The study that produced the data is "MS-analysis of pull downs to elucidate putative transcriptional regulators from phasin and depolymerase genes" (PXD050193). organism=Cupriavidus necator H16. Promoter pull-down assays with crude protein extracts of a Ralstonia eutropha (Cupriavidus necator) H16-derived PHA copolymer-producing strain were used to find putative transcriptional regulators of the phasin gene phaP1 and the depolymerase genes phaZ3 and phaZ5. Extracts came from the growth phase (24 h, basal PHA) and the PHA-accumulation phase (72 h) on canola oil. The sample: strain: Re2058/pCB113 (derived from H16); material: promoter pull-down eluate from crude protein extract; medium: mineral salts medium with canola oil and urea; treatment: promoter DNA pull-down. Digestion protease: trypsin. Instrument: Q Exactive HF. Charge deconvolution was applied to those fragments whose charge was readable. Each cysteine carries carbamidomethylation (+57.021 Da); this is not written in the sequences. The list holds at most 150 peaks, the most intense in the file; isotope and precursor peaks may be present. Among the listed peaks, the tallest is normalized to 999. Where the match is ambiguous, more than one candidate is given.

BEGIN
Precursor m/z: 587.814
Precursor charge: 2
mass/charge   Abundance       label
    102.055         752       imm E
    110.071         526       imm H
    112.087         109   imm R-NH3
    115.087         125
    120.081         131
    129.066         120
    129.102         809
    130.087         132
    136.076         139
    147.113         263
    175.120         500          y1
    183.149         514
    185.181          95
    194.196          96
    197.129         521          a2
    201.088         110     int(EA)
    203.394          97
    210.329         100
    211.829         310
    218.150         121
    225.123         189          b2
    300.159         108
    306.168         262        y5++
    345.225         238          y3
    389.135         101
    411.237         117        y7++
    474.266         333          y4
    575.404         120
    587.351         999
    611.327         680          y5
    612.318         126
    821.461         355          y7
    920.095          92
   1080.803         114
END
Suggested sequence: [Gln->pyro-Glu]-QIEPIHEAVR
Confidence in the match: 0.99
Not ruled out: none found
Elemental formula: C52H83N15O16; Monoisotopic mass: 1173.6142 Da; Explained intensity: 50%; Backbone bonds with an ion: 6 of 9; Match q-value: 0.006; Protein: DNA polymerase I (polA, Q0K851); Location: 90-99